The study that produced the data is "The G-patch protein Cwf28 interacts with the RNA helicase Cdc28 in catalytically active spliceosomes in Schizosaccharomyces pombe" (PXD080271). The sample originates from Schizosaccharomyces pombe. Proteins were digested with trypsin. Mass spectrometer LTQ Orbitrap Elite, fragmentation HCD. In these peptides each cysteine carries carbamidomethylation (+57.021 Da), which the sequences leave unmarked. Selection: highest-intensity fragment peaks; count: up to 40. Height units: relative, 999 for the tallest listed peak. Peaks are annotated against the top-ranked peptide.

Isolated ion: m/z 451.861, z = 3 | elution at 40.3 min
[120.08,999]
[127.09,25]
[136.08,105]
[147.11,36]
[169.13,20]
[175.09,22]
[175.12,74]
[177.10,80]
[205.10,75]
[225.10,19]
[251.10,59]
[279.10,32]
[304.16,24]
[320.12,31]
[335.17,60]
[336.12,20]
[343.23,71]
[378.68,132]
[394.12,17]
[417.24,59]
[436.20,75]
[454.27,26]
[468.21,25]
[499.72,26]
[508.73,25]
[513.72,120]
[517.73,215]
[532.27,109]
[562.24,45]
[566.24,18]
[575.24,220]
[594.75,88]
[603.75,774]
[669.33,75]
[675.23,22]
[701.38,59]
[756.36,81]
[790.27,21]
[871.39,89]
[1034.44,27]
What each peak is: {"Imm-F": 120.08, "Imm-Y": 136.08, "y1": 175.12, "a2": 177.10, "b2": 205.10, "SH internal": 225.10, "DY-CO internal": 251.10, "DY internal": 279.10, "y2": 304.16, "b3": 320.12, "y5^2": 335.17, "GDY internal": 336.12, "y6^2": 378.68, "DYD internal": 394.12, "y3": 417.24, "y7^2": 436.20, "y8-H2O^2": 508.73, "y8^2": 517.73, "y4": 532.27, "y9-H2O^2": 566.24, "y9^2": 575.24, "y10-H2O^2": 594.75, "y10^2": 603.75, "y5": 669.33, "y6": 756.36, "y7": 871.39}
Sequence: FGDYDSHDIER
Match confidence: confident, 99%
Mods: none
Molecular formula: C58H80N16O22
Backbone bonds with an ion: 10 of 10
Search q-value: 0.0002
Protein's organism: Schizosaccharomyces pombe
Neutral mass: 1352.561 Da
Residues whose order the peaks leave open: none